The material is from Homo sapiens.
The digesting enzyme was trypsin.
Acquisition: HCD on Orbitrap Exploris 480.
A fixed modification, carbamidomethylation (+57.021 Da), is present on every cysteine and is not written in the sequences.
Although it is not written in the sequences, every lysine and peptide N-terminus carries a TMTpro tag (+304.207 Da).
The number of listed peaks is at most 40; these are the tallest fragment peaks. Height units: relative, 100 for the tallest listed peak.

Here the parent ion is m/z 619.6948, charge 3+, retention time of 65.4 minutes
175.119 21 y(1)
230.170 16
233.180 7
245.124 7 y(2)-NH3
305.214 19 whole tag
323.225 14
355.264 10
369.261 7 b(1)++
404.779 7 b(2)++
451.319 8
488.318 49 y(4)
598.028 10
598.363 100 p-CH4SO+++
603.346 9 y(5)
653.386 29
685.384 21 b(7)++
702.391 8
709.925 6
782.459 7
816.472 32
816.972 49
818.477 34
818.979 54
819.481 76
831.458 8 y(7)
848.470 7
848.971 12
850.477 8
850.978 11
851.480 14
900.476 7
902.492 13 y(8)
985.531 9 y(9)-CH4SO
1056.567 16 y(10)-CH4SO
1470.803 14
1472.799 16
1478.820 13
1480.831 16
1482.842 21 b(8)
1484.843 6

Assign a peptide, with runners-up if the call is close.
KAM[+15.9949]AVEDIISR
How sure: 99%